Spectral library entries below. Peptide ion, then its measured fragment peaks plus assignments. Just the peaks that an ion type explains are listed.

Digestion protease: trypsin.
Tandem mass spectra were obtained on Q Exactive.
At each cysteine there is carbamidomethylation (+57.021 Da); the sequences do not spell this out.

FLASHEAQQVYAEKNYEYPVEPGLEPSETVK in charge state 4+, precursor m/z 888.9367
268.168 8 int(PGL)
326.172 30 int(PVE)
397.211 18 int(EPGL)
407.160 5 int(NYE)
489.238 3 int(EYPV)
506.749 5 b9²⁺
528.784 86 y10²⁺
556.286 7 b5
660.359 61 y6
685.330 9 b6
756.376 7 b7
771.392 7 y7-H2O
789.403 17 y7
858.929 2 b15²⁺
884.427 10 b8
940.463 6 b16²⁺
959.510 24 y9
996.469 6 b17-NH3²⁺
1004.981 28 b17²⁺
1012.490 17 b9
1056.561 100 y10
1077.502 5 b18-H2O²⁺
1086.509 31 b18²⁺
1094.535 5 b10-NH3
1111.558 30 b10
1167.604 12 y11-H2O
1184.570 6 b20²⁺
1185.062 11 b20²⁺+i
1249.096 11 b21²⁺
1274.627 20 b11
1345.658 15 b12
1381.728 5 y13
1474.702 18 b13
Confidence: very strong

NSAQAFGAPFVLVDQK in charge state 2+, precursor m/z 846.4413
120.081 11 Imm-F
202.082 65 b2
255.108 11 b3-H2O
273.119 44 b3
275.170 16 y2
344.198 12 int(PFV)
390.202 40 y3
401.180 39 b4
457.280 15 int(PFVL)
472.214 12 b5
489.266 22 y4
945.548 100 y8
1073.602 67 y10
1220.674 39 y11
1291.698 52 y12
Confidence: very strong

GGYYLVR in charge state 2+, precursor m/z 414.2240
72.082 11 Imm-V
86.097 30 Imm-L/I
87.056 6 a2
112.088 3 Imm-R-NH3
115.051 7 b2
136.076 100 Imm-Y
175.120 19 y1
257.162 3 y2-NH3
274.189 9 y2
277.156 2 int(YL)
278.115 6 b3
387.273 26 y3
550.338 40 y4
713.407 5 y5
Confidence: very strong

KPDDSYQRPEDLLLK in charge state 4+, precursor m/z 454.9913
129.103 49 y1-H2O
130.086 22 y1-NH3
136.076 100 Imm-Y
147.113 41 y1
260.198 26 y2
373.283 8 y3
438.207 7 b4-H2O
486.370 7 y4
492.301 7 y8²⁺
525.237 15 b5-H2O
543.246 43 b5
547.817 14 y9-NH3²⁺
556.332 57 y9²⁺
657.298 14 b11-H2O²⁺
666.295 14 b11²⁺
Confidence: very strong